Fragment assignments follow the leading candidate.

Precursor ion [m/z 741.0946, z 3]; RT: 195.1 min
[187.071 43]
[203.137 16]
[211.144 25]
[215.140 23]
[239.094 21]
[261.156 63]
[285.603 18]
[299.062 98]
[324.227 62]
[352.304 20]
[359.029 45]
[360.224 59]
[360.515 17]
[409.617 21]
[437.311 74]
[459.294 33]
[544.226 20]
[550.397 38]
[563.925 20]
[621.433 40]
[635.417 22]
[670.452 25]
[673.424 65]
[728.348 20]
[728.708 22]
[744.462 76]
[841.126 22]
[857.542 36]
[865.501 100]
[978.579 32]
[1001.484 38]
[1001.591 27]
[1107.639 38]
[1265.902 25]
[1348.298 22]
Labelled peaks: [(261.16, "y2 +NK"), (360.22, "y3 +V"), (459.29, "y4 +V"), (673.42, "y6 +TL"), (744.46, "y7 +A"), (857.54, "y8 +L"), (211.14, "b2 +PL"), (324.23, "b3 +L"), (437.31, "b4 +I"), (550.40, "b5 +I"), (621.43, "b6 +A"), (865.50, "b8 +ED"), (978.58, "b9 +I"), (1107.64, "b10 +E"), (187.07, "internal-EG"), (215.14, "internal-TL")]
Peptide call: PLLIIAEDIEGEALATLVVNK (prob. 99%)
Mods: none
Chemical formula: C101H173N23O32
Share of listed intensity explained: 61%
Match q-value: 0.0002
Protein: Chaperonin GroEL (groEL, Q8KF02)
Protein positions: 246-266
Order not shown by the fragments: P1-L2, E7-D8, G11-A13, T16-L17, N20-K21

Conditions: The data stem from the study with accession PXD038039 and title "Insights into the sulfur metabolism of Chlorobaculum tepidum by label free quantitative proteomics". The sample was taken from Chlorobaculum tepidum TLS. The sample: material: whole cell lysate; time: 40 hours post incubation. Proteolysis: trypsin. Method used for fragmentation: HCD.